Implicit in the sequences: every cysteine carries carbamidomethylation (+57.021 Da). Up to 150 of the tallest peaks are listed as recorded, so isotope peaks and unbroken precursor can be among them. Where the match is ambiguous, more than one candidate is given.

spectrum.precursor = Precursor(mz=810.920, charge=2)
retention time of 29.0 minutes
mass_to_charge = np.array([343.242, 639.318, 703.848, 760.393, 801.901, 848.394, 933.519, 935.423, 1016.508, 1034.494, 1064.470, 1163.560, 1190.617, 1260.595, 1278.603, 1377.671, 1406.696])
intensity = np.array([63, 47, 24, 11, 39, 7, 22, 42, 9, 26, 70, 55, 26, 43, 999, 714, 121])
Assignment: TLESQETRAFDVPK
Confidence in the match: 99%
Other contenders: n/a
Elemental formula: C70H113N19O25
Theoretical neutral mass: 1619.8155 Da
Share of listed intensity explained: 91%
Backbone bonds with an ion: 9 of 13
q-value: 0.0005
Measured neutral mass: 1619.825 Da
Residues whose order the peaks leave open: Q5-E6, T7-A9, P13-K14
What each peak is:
b11	1278.603
b12	1377.671
y12	1406.696
b10	1163.560
y11++	639.318
b11-H2O	1260.595
parent-H2O++	801.901
y10	1190.617
y12++	703.848
y8	933.519
y13++	760.393
b9	1016.508

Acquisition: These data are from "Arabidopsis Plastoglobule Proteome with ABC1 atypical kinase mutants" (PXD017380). This sample is of Arabidopsis thaliana origin. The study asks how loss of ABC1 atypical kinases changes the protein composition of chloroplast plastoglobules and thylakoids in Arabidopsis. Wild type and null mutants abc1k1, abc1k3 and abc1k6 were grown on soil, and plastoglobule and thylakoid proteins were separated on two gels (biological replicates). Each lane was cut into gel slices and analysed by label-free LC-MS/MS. Experimental condition: strain: Col-0; time: 2.5 weeks growth; medium: soil, 16 hour photoperiod. Proteolytic enzyme: trypsin. Acquisition was done on Q Exactive.